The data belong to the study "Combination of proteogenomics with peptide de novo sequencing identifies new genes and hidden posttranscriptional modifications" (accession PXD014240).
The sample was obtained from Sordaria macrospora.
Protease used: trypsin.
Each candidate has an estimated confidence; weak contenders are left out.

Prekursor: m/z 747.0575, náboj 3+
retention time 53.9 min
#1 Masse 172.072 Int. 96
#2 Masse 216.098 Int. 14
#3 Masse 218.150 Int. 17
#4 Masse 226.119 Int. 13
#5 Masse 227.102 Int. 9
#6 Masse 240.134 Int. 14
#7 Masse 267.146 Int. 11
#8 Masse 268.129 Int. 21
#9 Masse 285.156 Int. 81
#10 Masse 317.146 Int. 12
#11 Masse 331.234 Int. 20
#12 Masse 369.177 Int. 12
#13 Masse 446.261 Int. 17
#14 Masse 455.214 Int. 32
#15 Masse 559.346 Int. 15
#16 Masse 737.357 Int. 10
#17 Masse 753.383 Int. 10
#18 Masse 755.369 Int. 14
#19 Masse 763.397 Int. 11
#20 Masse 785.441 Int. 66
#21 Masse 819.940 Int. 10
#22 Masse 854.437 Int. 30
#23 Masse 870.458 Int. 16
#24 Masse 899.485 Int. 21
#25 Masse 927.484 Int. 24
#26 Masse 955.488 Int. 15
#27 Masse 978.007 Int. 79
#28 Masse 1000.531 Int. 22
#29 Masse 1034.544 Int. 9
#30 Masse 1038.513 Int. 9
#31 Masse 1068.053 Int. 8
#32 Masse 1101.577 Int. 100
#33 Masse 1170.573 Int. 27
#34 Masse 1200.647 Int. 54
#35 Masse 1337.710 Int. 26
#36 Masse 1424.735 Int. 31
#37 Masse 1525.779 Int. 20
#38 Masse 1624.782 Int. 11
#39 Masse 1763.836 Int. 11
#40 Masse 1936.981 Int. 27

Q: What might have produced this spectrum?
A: NGITNTLTSHVTTNPELDLAK
Est. probability: 99%
Not ruled out: none

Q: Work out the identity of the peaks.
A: 218.150 [y2], 331.234 [y3], 446.261 [y4], 559.346 [y5], 785.441 [y7], 899.485 [y8], 1000.531 [y9], 1101.577 [y10], 1200.647 [y11], 1337.710 [y12], 1424.735 [y13], 1525.779 [y14], 763.397 [y14(2+)], 819.940 [y15(2+)], 870.458 [y16(2+)], 927.484 [y17(2+)], 978.007 [y18(2+)], 1034.544 [y19(2+)], 172.072 [b2], 285.156 [b3], 1936.981 [y18-18], 267.146 [b3-18], 268.129 [b3-17], 369.177 [b4-17], 1038.513 [b20-17(2+)], 216.098 [internal TN], 227.102 [internal PE], 317.146 [internal TNT], 455.214 [internal PELD]